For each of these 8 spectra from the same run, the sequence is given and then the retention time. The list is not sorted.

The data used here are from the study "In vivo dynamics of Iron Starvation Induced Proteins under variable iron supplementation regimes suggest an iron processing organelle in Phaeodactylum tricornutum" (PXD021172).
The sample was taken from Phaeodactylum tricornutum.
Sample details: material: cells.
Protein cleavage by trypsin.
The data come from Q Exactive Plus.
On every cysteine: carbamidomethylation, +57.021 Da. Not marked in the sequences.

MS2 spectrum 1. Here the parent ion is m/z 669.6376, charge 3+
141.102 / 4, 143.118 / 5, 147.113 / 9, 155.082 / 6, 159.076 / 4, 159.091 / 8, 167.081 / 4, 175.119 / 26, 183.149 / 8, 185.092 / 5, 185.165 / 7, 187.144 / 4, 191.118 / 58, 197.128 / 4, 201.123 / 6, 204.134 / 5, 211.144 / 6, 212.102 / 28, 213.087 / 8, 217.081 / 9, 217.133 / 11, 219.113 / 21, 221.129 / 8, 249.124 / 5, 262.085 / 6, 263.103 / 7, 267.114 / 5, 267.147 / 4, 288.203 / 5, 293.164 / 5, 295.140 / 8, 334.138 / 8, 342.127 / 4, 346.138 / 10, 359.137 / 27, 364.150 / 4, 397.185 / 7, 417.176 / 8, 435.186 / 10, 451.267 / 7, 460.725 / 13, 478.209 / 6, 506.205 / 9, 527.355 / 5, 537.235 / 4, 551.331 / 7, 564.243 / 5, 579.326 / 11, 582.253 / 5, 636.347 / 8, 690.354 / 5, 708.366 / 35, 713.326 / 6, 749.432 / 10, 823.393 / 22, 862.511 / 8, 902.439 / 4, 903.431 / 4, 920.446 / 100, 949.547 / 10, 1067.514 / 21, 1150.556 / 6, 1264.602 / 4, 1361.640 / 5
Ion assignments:
m/z 175.12: y1
m/z 185.09: internal PD-CO
m/z 191.12: a2
m/z 212.10: internal PN
m/z 213.09: internal PD
m/z 217.08: internal DT
m/z 219.11: b2
m/z 221.13: internal TF-CO
m/z 249.12: internal TF
m/z 262.09: internal NM[Oxidation]
m/z 263.10: internal FD
m/z 288.20: y2
m/z 334.14: b3
m/z 342.13: internal PDE
m/z 346.14: internal FDT-H2O
m/z 359.14: internal PNM[Oxidation]
m/z 364.15: internal FDT
m/z 417.18: b4-H2O
m/z 435.19: b4
m/z 451.27: y3
m/z 460.73: y7++
m/z 506.21: internal FPNM[Oxidation]
m/z 564.24: b5-H2O
m/z 579.33: y4
m/z 582.25: b5
m/z 690.35: y5-H2O
m/z 708.37: y5
m/z 713.33: y11++
m/z 823.39: y6
m/z 902.44: y7-H2O
m/z 920.45: y7
m/z 1067.51: y8
m/z 1150.56: y9-CH4SO
m/z 1264.60: y10-CH4SO
m/z 1361.64: y11-CH4SO
Best hit: AFDTFPNM[Oxidation]FPDEQYLR
Certainty: confident
Could also be: none
Looks chimeric with: SGPFSILYQAVR (2+), giving y5 636.35, y6 749.43, y7 862.51, y8 949.55
Recorded at 65.5 min

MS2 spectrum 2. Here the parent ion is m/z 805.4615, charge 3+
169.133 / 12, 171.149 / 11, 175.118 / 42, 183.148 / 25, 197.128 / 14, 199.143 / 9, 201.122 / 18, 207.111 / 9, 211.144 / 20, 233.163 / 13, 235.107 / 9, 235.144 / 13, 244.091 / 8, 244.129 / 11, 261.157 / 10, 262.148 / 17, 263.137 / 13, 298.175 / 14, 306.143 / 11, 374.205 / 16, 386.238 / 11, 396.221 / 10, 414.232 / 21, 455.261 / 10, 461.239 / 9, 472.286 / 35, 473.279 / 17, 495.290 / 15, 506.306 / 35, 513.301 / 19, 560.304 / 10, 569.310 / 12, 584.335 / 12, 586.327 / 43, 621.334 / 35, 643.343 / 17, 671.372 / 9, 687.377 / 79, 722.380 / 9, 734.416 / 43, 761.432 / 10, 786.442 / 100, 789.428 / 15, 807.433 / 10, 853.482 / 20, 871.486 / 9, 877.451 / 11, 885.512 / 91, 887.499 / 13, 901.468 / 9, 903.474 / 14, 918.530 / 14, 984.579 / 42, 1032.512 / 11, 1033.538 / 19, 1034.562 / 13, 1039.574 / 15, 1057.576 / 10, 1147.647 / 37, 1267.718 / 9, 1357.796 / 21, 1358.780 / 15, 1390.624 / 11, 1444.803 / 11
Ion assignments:
m/z 171.15: internal VV-CO
m/z 175.12: y1
m/z 183.15: internal PI-CO
m/z 199.14: internal VV
m/z 201.12: internal SI
m/z 211.14: internal PI
m/z 235.14: internal YV-CO
m/z 244.13: b3
m/z 262.15: y2
m/z 263.14: internal YV
m/z 298.18: internal SPI
m/z 374.21: internal PIY
m/z 386.24: a5
m/z 396.22: b5-H2O
m/z 414.23: b5
m/z 455.26: y4-NH3
m/z 461.24: internal SPIY
m/z 472.29: y4
m/z 495.29: b6-H2O
m/z 513.30: b6
m/z 584.34: b7
m/z 586.33: y5
m/z 671.37: b8
m/z 687.38: y6
m/z 786.44: y7
m/z 853.48: b10-H2O
m/z 871.49: b10
m/z 885.51: y8
m/z 984.58: y9
m/z 1039.57: b12-H2O
m/z 1057.58: b12
m/z 1147.65: y10
m/z 1267.72: b14
m/z 1444.80: y13
Best hit: AATGLVASSIVSPIYVVVTNPLSR
Certainty: confident
Could also be: none
Recorded at 82.3 min

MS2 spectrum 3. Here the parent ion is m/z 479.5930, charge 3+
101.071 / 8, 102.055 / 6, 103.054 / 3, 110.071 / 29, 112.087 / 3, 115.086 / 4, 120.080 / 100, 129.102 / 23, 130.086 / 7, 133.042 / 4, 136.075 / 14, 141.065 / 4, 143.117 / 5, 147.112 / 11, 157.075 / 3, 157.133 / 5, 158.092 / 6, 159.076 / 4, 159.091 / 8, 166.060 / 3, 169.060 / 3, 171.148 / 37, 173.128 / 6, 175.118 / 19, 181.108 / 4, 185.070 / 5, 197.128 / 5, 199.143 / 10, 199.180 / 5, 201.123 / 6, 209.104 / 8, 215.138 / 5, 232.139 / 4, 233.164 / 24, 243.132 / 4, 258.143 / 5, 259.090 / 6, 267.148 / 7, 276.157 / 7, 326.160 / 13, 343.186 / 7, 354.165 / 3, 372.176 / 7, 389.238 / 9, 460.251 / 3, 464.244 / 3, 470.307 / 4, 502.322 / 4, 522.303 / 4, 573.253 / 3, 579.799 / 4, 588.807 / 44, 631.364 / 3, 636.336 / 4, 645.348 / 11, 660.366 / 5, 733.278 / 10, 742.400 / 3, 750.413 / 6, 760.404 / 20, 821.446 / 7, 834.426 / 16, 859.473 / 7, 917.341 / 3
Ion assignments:
m/z 112.09: immonium R-NH3
m/z 120.08: immonium F
m/z 158.09: y1-NH3
m/z 159.09: immonium W
m/z 175.12: y1
m/z 233.16: a2
m/z 464.24: y4
m/z 579.80: y10-H2O++
m/z 588.81: y10++
m/z 645.35: y11++
m/z 834.43: y8
Best hit: FIWRPTATTSTR
Certainty: confident
Could also be: none
Looks chimeric with: VVEEILEK (2+), giving y1 147.11, b2 199.14, y3 389.24, y4 502.32, y5 631.36, y6 760.40, y7 859.47
Recorded at 31.5 min

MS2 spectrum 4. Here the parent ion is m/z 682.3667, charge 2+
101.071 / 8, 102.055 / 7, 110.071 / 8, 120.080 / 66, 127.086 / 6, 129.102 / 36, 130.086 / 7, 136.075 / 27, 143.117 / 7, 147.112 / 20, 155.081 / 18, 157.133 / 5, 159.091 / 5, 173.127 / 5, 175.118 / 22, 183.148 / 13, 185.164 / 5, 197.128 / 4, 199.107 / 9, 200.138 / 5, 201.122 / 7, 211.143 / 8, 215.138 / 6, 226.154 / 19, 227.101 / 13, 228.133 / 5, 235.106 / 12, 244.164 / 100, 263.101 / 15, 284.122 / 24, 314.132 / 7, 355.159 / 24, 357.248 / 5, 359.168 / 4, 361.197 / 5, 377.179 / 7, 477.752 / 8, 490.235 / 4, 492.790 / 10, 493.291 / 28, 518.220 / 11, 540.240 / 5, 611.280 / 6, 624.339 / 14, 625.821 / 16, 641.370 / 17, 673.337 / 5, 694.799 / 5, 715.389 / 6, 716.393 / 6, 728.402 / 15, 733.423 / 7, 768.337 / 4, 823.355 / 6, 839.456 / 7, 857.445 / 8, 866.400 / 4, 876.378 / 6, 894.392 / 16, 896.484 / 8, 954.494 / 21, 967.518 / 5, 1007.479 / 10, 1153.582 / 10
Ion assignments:
m/z 102.06: immonium E
m/z 120.08: immonium F
m/z 129.10: y1-H2O
m/z 130.09: y1-NH3
m/z 136.08: immonium Y
m/z 147.11: y1
m/z 183.15: a2
m/z 211.14: b2
m/z 226.15: y2-H2O
m/z 244.16: y2
m/z 284.12: internal PGE
m/z 355.16: internal PGEA
m/z 357.25: y3
m/z 377.18: internal SFAA
m/z 518.22: internal PGEAY
m/z 625.82: y12++
m/z 716.39: y7-NH3
m/z 733.42: y7
m/z 896.48: y8
m/z 967.52: y9
m/z 1007.48: b10
m/z 1153.58: y11
Best hit: IPGEAYSFAAIPK
Certainty: confident
Could also be: none
Recorded at 51.9 min

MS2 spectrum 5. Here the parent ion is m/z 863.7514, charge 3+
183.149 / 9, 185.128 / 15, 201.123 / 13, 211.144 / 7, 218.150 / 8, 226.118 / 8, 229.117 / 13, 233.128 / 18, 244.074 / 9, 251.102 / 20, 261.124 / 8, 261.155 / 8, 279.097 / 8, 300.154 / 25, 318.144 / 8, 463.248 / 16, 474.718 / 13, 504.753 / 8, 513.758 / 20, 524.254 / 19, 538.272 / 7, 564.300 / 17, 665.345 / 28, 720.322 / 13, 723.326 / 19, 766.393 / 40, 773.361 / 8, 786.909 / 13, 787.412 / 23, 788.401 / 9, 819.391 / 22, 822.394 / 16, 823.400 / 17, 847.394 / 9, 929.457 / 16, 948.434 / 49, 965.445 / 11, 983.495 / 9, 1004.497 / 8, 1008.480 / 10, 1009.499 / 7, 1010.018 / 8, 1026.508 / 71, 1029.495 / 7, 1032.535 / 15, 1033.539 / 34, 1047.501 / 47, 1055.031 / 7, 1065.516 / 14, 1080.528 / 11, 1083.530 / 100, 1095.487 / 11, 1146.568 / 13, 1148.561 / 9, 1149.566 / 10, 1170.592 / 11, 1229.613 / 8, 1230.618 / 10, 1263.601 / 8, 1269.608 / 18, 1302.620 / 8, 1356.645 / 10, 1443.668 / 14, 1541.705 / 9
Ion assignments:
m/z 201.12: b2
m/z 218.15: y2
m/z 229.12: internal EV
m/z 261.12: internal LM[Oxidation]
m/z 318.14: internal GPY
m/z 463.25: y5
m/z 474.72: b8++
m/z 504.75: y10-H2O++
m/z 513.76: y10++
m/z 524.25: b9++
m/z 564.30: y6
m/z 665.35: y7
m/z 720.32: b6
m/z 766.39: y8
m/z 773.36: b14-H2O++
m/z 819.39: b7
m/z 929.46: y9
m/z 948.43: b8
m/z 1026.51: y10
m/z 1029.50: b9-H2O
m/z 1047.50: b9
m/z 1055.03: y20-H2O++
m/z 1065.52: y11-H2O
m/z 1083.53: y11
m/z 1146.57: b10
m/z 1269.61: y12
m/z 1302.62: b12-H2O
m/z 1356.65: y13
m/z 1443.67: y14
Best hit: SLM[Oxidation]DKEVEVVSSWGPYTTTSGTAK
Certainty: confident
Could also be: none
Recorded at 52.2 min

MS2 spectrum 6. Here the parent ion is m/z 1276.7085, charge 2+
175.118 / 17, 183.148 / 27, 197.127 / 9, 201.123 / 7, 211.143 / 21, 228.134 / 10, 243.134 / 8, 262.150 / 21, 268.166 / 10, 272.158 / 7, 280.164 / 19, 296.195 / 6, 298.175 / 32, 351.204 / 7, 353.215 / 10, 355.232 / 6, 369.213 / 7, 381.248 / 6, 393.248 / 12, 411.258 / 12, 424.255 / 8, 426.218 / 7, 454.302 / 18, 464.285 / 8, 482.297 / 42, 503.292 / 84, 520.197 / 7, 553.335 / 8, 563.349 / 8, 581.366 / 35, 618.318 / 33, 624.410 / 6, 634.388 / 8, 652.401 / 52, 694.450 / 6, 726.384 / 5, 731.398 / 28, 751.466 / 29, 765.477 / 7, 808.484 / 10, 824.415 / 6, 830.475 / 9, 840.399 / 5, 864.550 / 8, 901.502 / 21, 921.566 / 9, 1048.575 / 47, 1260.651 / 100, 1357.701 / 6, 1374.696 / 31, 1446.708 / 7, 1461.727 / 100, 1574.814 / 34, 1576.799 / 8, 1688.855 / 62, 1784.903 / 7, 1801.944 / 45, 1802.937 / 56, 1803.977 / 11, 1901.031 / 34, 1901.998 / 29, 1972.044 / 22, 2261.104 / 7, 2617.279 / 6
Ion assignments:
m/z 175.12: y1
m/z 183.15: internal PL-CO
m/z 197.13: internal VP
m/z 201.12: internal LS
m/z 211.14: internal PL
m/z 228.13: internal LN
m/z 262.15: y2
m/z 268.17: b3
m/z 272.16: internal SLA
m/z 280.16: internal PLS-H2O
m/z 298.18: internal PLS
m/z 381.25: b4
m/z 411.26: internal PLSL
m/z 482.30: internal PLSLA
m/z 503.29: y4
m/z 563.35: b6-H2O
m/z 581.37: b6
m/z 618.32: y5
m/z 624.41: a7
m/z 634.39: b7-H2O
m/z 652.40: b7
m/z 731.40: y6
m/z 751.47: b8
m/z 830.48: y7
m/z 864.55: b9
m/z 901.50: y8
m/z 1048.58: y9
m/z 1260.65: y11
m/z 1374.70: y12
m/z 1461.73: y13
m/z 1574.81: y14
m/z 1688.86: y15
m/z 1784.90: y16-NH3
m/z 1801.94: y16
m/z 1802.94: y16 13C
m/z 1803.98: b18-H2O
m/z 1972.04: y18
Best hit: AVPLSLAVLNISNPDFAVIDQLSR
Certainty: confident
Could also be: none
Recorded at 90.5 min

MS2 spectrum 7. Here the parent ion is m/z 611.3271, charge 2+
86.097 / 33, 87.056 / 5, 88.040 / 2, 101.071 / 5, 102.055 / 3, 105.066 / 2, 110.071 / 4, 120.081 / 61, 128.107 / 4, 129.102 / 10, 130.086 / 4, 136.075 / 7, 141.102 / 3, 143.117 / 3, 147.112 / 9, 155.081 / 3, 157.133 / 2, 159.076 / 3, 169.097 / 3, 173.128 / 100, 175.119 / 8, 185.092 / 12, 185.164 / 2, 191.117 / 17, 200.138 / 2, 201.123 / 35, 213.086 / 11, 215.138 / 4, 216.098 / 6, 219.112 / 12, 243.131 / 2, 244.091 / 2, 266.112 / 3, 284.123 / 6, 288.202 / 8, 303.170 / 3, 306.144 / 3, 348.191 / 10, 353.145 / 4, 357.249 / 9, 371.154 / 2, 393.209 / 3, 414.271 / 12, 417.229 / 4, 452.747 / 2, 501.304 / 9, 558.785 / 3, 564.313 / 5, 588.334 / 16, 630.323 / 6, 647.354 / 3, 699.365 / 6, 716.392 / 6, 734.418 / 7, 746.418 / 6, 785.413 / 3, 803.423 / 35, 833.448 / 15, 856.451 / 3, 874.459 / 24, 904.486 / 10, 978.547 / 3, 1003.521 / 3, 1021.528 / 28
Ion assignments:
m/z 86.10: immonium L/I
m/z 101.07: immonium Q
m/z 120.08: immonium F
m/z 129.10: y1-H2O
m/z 130.09: y1-NH3
m/z 147.11: y1
m/z 155.08: internal GP
m/z 159.08: internal AS
m/z 173.13: a2
m/z 191.12: internal FA-CO
m/z 201.12: b2
m/z 216.10: internal SQ
m/z 219.11: internal FA
m/z 306.14: internal FAS
m/z 348.19: b3
m/z 357.25: y3
m/z 393.21: y8-H2O++
m/z 414.27: y4
m/z 501.30: y5
m/z 588.33: y6
m/z 699.37: y7-NH3
m/z 716.39: y7
m/z 785.41: y8-H2O
m/z 803.42: y8
m/z 856.45: y9-H2O
m/z 874.46: y9
m/z 1003.52: y10-H2O
m/z 1021.53: y10
Best hit: SIFASQSSGPLK
Certainty: confident
Could also be: none
Recorded at 36.5 min

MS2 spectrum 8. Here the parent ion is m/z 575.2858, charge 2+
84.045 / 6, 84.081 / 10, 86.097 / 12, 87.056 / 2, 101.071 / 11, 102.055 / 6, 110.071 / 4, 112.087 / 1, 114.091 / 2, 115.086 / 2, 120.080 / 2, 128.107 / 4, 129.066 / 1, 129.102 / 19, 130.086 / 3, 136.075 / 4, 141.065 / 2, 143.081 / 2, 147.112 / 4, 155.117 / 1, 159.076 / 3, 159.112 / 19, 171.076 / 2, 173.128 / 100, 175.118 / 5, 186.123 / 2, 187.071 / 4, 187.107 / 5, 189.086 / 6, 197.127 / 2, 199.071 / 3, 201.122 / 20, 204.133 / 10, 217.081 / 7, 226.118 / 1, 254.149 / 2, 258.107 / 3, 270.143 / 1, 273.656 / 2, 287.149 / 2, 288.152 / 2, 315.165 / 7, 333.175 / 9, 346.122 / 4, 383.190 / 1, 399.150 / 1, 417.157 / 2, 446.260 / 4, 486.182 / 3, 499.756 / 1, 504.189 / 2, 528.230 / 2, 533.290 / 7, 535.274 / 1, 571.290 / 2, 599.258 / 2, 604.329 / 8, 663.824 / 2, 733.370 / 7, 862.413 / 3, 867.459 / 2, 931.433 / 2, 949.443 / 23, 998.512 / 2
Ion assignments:
m/z 84.05: immonium E-H2O
m/z 84.08: immonium K-NH3
m/z 86.10: immonium L/I
m/z 102.06: immonium E
m/z 129.10: y1-H2O
m/z 130.09: y1-NH3
m/z 141.07: internal AS-H2O
m/z 147.11: y1
m/z 159.08: internal AS
m/z 173.13: a2
m/z 186.12: y2-H2O
m/z 187.07: internal EG
m/z 187.11: y2-NH3
m/z 189.09: internal SE-CO
m/z 199.07: internal SE-H2O
m/z 201.12: b2
m/z 204.13: y2
m/z 217.08: internal SE
m/z 270.14: b3-H2O
m/z 288.15: b3
m/z 315.17: y3-H2O
m/z 333.18: y3
m/z 346.12: internal SEE
m/z 417.16: internal SEEA
m/z 446.26: y4
m/z 528.23: b5-H2O
m/z 533.29: y5
m/z 599.26: b6-H2O
m/z 604.33: y6
m/z 733.37: y7
m/z 862.41: y8
m/z 931.43: y9-H2O
m/z 949.44: y9
Best hit: TVSEEASIEGK
Certainty: confident
Could also be: none
Recorded at 19.2 min